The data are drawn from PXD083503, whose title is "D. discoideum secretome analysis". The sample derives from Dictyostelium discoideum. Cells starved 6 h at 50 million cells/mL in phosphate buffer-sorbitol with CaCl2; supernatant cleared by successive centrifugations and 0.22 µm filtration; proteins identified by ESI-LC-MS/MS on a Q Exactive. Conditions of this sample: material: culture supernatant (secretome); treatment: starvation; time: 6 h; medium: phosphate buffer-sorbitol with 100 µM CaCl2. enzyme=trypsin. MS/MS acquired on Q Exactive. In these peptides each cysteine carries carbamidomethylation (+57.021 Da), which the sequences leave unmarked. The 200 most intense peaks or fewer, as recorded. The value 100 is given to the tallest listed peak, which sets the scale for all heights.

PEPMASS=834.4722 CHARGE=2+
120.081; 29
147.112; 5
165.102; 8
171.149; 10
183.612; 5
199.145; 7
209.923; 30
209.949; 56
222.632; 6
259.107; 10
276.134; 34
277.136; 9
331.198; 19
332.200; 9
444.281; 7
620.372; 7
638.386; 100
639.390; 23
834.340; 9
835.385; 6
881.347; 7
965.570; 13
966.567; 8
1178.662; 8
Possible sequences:
1. FQITNVVLDPPTPVK, probability 90%
PTMs: none
Error: +0.3 ppm
Intensity explained: 61%
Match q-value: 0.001
From protein: Putative phosphatidylglycerol/phosphatidylinositol transfer protein DDB_G0278295 (DDB_G0278295, Q54YD2)
Protein's organism: Dictyostelium discoideum
Labelled peaks: 120.08 F immonium | 147.11 y1 | 171.15 internal VV-CO | 199.15 internal VV | 259.11 b2-NH3 | 276.13 b2 | 277.14 b2 isotope | 444.28 y4 | 620.37 y6-H2O | 638.39 y6 | 639.39 y6 isotope | 965.57 y9 | 966.57 y9 isotope